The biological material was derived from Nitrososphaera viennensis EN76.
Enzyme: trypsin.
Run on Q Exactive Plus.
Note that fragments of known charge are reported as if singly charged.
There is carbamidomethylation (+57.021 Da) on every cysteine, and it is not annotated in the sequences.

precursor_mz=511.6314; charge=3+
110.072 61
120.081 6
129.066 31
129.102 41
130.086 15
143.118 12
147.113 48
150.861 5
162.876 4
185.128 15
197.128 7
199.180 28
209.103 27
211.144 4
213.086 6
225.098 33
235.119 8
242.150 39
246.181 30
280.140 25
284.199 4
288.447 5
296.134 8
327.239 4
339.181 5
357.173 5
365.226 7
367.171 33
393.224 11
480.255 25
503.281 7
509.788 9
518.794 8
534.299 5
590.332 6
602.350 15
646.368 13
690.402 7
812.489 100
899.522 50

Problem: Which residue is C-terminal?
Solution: Lysine, i.e. K.

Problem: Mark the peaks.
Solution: y1 = 147.11, y2 = 246.18, y4 = 503.28, y5 = 602.35, y7 = 812.49, y8 = 899.52, y9²⁺ = 518.79, y12²⁺ = 646.37, b2 = 129.07, b3 = 242.15, y1-H2O = 129.10, y1-NH3 = 130.09, y9-H2O²⁺ = 509.79, int. IA = 185.13, int. AH = 209.10, int. PI = 211.14, int. HS = 225.10, int. AAH = 280.14, int. GII = 284.20, int. AHS = 296.13, int. AAHS = 367.17, int. IAAH = 393.22, immonium H = 110.07

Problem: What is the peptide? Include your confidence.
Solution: AGIIAAHSPIVQEVK
Conf.: 0.99

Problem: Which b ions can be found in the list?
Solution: b2 and b3.

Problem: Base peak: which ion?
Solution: At m/z 812.489 the ion is y7, which denotes the last 7 residues (PIVQEVK), charge 1+.